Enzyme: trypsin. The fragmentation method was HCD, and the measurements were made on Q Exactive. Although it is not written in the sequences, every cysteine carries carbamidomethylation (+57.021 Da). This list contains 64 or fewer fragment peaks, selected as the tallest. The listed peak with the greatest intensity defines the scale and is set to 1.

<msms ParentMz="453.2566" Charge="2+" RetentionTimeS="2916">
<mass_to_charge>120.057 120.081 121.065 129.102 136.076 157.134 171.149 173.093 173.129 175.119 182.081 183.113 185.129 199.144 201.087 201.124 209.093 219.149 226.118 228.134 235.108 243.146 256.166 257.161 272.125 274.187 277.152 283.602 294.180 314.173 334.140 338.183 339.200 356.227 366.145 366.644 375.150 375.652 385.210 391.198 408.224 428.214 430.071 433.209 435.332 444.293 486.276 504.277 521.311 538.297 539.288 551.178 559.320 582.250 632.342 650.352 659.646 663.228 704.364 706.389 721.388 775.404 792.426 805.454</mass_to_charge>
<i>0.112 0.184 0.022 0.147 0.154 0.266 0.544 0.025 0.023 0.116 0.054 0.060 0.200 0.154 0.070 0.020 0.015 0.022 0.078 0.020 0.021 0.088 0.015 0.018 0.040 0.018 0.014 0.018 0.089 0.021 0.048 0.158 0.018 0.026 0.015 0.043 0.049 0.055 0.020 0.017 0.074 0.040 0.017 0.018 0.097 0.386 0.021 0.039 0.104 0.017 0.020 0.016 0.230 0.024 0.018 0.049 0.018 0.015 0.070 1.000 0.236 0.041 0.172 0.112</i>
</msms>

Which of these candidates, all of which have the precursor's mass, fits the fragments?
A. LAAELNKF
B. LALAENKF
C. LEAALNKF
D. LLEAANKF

Answer: A (LAAELNKF). A count of matched b and y ions gives 9 for A, 5 for B, 6 for C and 3 for D.

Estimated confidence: 0.99
Fragment matches:
ion	m/z
y2	294.180
y3	408.224
y4	521.311
y5	650.352
y6	721.388
y7	792.426
b2	185.129
b3	256.166
b4	385.210
y2-NH3	277.152
y3-NH3	391.198
y4-NH3	504.277
y5-H2O	632.342
y6-NH3	704.364
y7-NH3	775.404
a2	157.134
internal AAE	272.125
internal AEL	314.173
internal LNK	356.227
internal AELN	428.214
Imm-F	120.081